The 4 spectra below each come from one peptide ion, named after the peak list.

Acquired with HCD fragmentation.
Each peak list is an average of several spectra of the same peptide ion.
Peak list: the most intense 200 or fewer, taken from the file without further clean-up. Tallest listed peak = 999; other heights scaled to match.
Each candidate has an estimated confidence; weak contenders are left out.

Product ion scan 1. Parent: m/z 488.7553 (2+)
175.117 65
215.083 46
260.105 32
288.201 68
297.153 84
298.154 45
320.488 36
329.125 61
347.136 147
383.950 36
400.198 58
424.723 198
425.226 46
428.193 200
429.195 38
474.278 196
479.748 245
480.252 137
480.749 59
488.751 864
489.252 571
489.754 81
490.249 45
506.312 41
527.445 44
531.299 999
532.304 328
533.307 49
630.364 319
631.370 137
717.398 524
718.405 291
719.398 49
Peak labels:
* 175.12 = y1
* 288.20 = y2
* 474.28 = y3
* 531.30 = y4
* 630.36 = y5
* 717.40 = y6
* 424.72 = y7^2+
* 260.11 = b3
* 347.14 = b4
* 329.13 = b4-H2O
* 428.19 = b5-H2O
* 479.75 = prec-H2O^2+
* 488.75 = prec^2+
* 425.23 = y7^2+ iso1
* 429.20 = b5-H2O iso1
* 480.25 = prec-H2O^2+ iso1
* 480.75 = prec-H2O^2+ iso2
* 489.25 = prec^2+ iso1
* 489.75 = prec^2+ iso2
* 490.25 = prec^2+ iso3
* 532.30 = y4 iso1
* 533.31 = y4 iso2
* 631.37 = y5 iso1
* 718.41 = y6 iso1
* 719.40 = y6 iso2
First choice: AGMSVGWIR - firm
Calculated monoisotopic mass: 975.4960 Da

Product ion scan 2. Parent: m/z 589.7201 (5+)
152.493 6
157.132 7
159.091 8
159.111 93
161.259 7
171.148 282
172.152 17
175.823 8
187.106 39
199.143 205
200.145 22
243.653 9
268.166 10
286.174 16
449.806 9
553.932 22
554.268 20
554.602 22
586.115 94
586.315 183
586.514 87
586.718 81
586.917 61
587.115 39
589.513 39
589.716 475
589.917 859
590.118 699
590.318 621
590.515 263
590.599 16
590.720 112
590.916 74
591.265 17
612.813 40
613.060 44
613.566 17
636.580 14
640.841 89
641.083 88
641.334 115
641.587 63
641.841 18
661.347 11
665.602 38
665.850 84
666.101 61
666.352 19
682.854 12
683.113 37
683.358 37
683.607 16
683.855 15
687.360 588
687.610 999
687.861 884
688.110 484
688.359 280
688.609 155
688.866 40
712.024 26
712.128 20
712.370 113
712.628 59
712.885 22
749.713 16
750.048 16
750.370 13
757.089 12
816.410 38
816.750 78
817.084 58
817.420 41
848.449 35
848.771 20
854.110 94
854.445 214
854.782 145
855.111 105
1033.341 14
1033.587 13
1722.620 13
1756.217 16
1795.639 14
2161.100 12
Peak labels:
* 712.02 = y17^3+
* 749.71 = y18^3+
* 816.41 = y20^3+
* 854.11 = y21^3+
* 199.14 = b2
* 286.17 = b3
* 268.17 = b3-H2O
* 171.15 = a2
* 586.12 = prec-H2O^5+
* 586.32 = prec-NH3^5+
* 589.72 = prec^5+
* 159.09 = imm. W
* 172.15 = a2 iso1
* 200.15 = b2 iso1
* 586.51 = prec-NH3^5+ iso1
* 586.72 = prec-NH3^5+ iso2
* 586.92 = prec-NH3^5+ iso3
* 589.92 = prec^5+ iso1
* 590.12 = prec^5+ iso2
* 590.32 = prec^5+ iso3
* 750.05 = y18^3+ iso1
* 750.37 = y18^3+ iso2
* 816.75 = y20^3+ iso1
* 817.08 = y20^3+ iso2
* 817.42 = y20^3+ iso3
* 854.45 = y21^3+ iso1
* 854.78 = y21^3+ iso2
* 855.11 = y21^3+ iso3
First choice: VVSVLTVLHQDWLNGKEYKC[+57.0215]KVSNK - good
Calculated monoisotopic mass: 2943.5640 Da

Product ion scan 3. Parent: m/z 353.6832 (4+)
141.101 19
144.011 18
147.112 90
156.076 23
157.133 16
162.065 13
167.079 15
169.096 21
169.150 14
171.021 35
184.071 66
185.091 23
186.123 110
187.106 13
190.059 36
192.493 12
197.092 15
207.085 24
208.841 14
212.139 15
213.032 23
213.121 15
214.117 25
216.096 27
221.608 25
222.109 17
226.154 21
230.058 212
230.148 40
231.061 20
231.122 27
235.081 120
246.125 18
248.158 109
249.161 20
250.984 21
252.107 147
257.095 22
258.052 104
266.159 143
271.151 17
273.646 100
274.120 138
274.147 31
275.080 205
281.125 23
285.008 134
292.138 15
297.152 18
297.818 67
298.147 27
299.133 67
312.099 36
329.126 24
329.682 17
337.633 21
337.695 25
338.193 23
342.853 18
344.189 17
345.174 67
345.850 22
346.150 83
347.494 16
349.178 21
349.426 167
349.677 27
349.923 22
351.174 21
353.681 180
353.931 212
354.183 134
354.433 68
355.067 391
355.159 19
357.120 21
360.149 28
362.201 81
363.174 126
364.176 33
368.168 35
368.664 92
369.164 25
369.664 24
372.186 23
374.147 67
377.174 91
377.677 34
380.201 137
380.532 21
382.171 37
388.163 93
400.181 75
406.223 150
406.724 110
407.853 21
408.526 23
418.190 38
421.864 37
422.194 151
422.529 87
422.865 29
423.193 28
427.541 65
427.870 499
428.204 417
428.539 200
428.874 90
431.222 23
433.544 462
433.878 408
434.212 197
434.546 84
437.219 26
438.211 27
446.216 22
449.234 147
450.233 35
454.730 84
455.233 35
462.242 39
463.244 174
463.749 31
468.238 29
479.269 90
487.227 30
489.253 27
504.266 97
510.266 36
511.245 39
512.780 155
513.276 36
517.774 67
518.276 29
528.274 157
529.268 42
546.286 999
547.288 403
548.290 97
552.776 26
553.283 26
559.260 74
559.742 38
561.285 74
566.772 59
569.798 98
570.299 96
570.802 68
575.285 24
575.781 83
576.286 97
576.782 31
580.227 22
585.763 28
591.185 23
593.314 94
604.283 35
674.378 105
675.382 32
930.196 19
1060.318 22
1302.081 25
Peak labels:
* 147.11 = y1
* 248.16 = y2
* 362.20 = y3
* 449.23 = y4
* 546.29 = y5
* 273.65 = y5^2+
* 674.38 = y6
* 337.70 = y6^2+
* 406.22 = y7^2+
* 271.15 = y7^3+
* 463.24 = y8^2+
* 512.78 = y9^2+
* 569.80 = y10^2+
* 380.20 = y10^3+
* 433.54 = y11^3+
* 274.12 = b2
* 388.16 = b3
* 487.23 = b4
* 230.15 = y2-H2O
* 344.19 = y3-H2O
* 345.17 = y3-NH3
* 431.22 = y4-H2O
* 528.27 = y5-H2O
* 454.73 = y8-NH3^2+
* 504.27 = y9-NH3^2+
* 561.29 = y10-NH3^2+
* 246.13 = a2
* 349.18 = prec-H2O^4+
* 349.43 = prec-NH3^4+
* 353.68 = prec^4+
* 167.08 = int PS-H2O
* 185.09 = int PS
* 186.12 = int NV-CO
* 214.12 = int NV
* 216.10 = int NT
* 226.15 = int KP
* 252.11 = int NH
* 266.16 = int HK
* 275.08 = int C[+57.0215]N
* 281.13 = int PSN-H2O
* 299.13 = int PSN
* 351.17 = int VNH
* 374.15 = int C[+57.0215]NV
* 400.18 = int PSNT
* 479.27 = int VNHK
* 249.16 = y2 iso1
* 274.15 = y5^2+ iso1
* 338.19 = y6^2+ iso1
* 349.68 = prec-NH3^4+ iso1
* 349.92 = prec-NH3^4+ iso2
* 353.93 = prec^4+ iso1
* 354.18 = prec^4+ iso2
* 354.43 = prec^4+ iso3
* 380.53 = y10^3+ iso1
* 406.72 = y7^2+ iso1
* 433.88 = y11^3+ iso1
* 434.21 = y11^3+ iso2
* 434.55 = y11^3+ iso3
* 450.23 = y4 iso1
* 455.23 = y8-NH3^2+ iso1
* 463.75 = y8^2+ iso1
* 513.28 = y9^2+ iso1
* 529.27 = y5-H2O iso1
* 547.29 = y5 iso1
* 548.29 = y5 iso2
* 570.30 = y10^2+ iso1
* 570.80 = y10^2+ iso2
* 675.38 = y6 iso1
First choice: IC[+57.0215]NVNHKPSNTK - firm
Calculated monoisotopic mass: 1410.7038 Da

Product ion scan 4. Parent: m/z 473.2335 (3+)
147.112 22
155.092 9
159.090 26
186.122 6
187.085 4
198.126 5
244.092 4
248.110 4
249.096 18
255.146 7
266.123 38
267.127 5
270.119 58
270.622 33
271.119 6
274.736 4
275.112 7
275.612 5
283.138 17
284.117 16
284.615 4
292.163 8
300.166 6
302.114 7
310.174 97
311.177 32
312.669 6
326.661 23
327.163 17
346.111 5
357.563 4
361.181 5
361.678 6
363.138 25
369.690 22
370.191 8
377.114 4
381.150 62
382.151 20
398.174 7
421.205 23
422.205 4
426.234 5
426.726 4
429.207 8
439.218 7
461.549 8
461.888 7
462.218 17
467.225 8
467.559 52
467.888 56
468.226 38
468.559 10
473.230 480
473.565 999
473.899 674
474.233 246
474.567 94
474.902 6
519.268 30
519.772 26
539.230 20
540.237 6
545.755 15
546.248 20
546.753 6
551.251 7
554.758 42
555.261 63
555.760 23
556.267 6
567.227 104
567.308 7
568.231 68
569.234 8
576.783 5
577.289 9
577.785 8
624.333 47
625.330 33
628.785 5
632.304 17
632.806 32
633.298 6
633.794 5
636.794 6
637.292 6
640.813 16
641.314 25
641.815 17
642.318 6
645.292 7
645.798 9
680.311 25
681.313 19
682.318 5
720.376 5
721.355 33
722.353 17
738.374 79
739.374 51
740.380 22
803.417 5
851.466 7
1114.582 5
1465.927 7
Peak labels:
* 147.11 = y1
* 310.17 = y2
* 439.22 = y3
* 567.31 = y4
* 624.33 = y5
* 312.67 = y5^2+
* 738.37 = y6
* 369.69 = y6^2+
* 426.23 = y7^2+
* 519.27 = y8^2+
* 576.78 = y9^2+
* 640.81 = y10^2+
* 266.12 = b2
* 381.15 = b3
* 567.23 = b4
* 284.12 = b4^2+
* 680.31 = b5
* 554.76 = b9^2+
* 292.16 = y2-H2O
* 421.21 = y3-H2O
* 361.18 = y6-NH3^2+
* 632.30 = y10-NH3^2+
* 248.11 = b2-H2O
* 249.10 = b2-NH3
* 363.14 = b3-H2O
* 275.11 = b4-H2O^2+
* 545.76 = b9-H2O^2+
* 546.25 = b9-NH3^2+
* 539.23 = a4
* 467.23 = prec-H2O^3+
* 467.56 = prec-NH3^3+
* 473.23 = prec^3+
* 186.12 = int GK
* 244.09 = int QD
* 300.17 = int WL
* 302.11 = int DW
* 429.21 = int NGKE
* 159.09 = imm. W
* 267.13 = b2 iso1
* 275.61 = b4-H2O^2+ iso1
* 284.62 = b4^2+ iso1
* 311.18 = y2 iso1
* 370.19 = y6^2+ iso1
* 382.15 = b3 iso1
* 422.21 = y3-H2O iso1
* 467.89 = prec-NH3^3+ iso1
* 468.23 = prec-NH3^3+ iso2
* 468.56 = prec-NH3^3+ iso3
* 519.77 = y8^2+ iso1
* 540.24 = a4 iso1
* 546.75 = b9-NH3^2+ iso1
* 568.23 = b4 iso1
* 569.23 = b4 iso2
* 625.33 = y5 iso1
* 641.31 = y10^2+ iso1
* 641.82 = y10^2+ iso2
* 642.32 = y10^2+ iso3
* 681.31 = b5 iso1
* 682.32 = b5 iso2
* 739.37 = y6 iso1
* 740.38 = y6 iso2
First choice: HQDWLNGKEYK - firm
Calculated monoisotopic mass: 1416.6786 Da